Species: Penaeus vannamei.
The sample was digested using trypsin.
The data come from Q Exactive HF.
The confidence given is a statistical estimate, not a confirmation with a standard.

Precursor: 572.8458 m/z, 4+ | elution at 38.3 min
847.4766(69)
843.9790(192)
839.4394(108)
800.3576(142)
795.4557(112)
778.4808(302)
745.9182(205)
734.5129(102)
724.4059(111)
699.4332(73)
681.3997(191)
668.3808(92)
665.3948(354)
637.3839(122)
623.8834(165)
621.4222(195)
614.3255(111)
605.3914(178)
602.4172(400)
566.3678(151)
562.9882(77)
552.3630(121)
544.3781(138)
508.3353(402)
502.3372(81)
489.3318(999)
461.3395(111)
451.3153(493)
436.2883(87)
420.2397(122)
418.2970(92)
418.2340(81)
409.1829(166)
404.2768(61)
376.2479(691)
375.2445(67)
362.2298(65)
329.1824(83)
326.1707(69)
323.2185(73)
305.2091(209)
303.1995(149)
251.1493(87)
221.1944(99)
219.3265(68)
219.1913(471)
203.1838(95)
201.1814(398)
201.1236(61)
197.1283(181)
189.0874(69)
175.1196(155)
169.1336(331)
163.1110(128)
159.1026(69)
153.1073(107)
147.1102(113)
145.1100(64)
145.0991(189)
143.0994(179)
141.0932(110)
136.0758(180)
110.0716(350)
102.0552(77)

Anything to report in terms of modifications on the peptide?
Yes. Modification entry: an iTRAQ 8-plex tag on the N-terminus, deamidation on N7, an iTRAQ 8-plex tag on K9 and an iTRAQ 8-plex tag on K12.

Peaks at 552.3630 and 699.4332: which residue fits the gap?
The gap amounts to 147.0702; the matching residue is phenylalanine (F) at residue mass 147.0684.

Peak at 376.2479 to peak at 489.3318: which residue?
It works out to 113.0839, which fits leucine or isoleucine (L/I) (residue mass 113.0841).

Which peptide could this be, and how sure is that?
#1 [iTRAQ8plex]-AIIPVEN[Deamidated]DK[iTRAQ8plex]FTK[iTRAQ8plex] [0.99]

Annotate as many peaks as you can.
m/z 451.3153: y1 +K[iTRAQ8plex]
m/z 552.3630: y2 +T
m/z 699.4332: y3 +F
m/z 566.3678: y4^2+ +K[iTRAQ8plex]
m/z 623.8834: y5^2+ +D
m/z 681.3997: y6^2+ +N[Deamidated]
m/z 745.9182: y7^2+ +E
m/z 843.9790: y9^2+ +PV
m/z 562.9882: y9^3+
m/z 376.2479: b1 +[iTRAQ8plex]-A
m/z 489.3318: b2 +I
m/z 602.4172: b3 +I
m/z 461.3395: a2
m/z 326.1707: PVE internal
m/z 102.0552: imm E

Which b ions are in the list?
b1, b2 and b3.

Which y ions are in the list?
y1, y2, y3, y4, y5, y6, y7 and y9.

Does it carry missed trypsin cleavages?
The missed-cleavage count is 1, with no cut after K9.

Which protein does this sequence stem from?
Putative hemocyte protein-glutamine gamma-glutamyltransferase (C7M84_020447, A0A3R7PCW4), residues 154 to 165.